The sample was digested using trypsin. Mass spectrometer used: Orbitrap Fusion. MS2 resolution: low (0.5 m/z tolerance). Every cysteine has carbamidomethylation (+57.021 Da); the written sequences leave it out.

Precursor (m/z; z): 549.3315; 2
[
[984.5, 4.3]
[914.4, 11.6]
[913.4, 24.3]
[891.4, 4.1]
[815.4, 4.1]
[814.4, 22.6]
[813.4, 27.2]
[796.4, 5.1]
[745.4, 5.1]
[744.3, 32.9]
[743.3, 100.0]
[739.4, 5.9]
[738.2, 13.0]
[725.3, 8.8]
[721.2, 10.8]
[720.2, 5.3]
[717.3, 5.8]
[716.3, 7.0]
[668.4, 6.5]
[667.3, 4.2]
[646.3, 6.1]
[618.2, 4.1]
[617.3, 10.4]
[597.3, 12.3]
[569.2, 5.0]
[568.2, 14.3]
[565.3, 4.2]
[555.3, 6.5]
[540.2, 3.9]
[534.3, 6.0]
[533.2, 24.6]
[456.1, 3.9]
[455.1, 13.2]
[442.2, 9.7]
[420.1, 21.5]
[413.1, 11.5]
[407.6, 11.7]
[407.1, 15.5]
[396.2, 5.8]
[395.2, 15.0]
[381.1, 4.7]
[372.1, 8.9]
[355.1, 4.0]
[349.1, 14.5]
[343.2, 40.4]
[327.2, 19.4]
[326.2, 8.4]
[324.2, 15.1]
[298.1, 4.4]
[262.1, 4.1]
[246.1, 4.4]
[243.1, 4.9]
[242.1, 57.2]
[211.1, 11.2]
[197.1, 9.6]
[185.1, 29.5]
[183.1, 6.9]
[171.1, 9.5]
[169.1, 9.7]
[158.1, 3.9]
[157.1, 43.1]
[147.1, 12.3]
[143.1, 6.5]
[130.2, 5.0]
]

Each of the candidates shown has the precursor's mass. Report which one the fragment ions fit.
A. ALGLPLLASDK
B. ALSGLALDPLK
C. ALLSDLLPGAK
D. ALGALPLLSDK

Option: A; peptide: ALGLPLLASDK. Totals of matched b and y ions: 14 for A, 4 for B, 6 for C and 6 for D.

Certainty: confident, 99%
What each peak is:
147.1	y1
157.1	a2
185.1	b2
242.1	b3
262.1	y2
327.2	a4
349.1	y3
355.1	b4
372.1	y7++
420.1	y4
533.2	y5
534.3	y5 iso1
540.2	p-H2O++
565.3	b6
646.3	y6
725.3	y7-H2O
743.3	y7
744.3	y7 iso1
913.4	y9
914.4	y9 iso1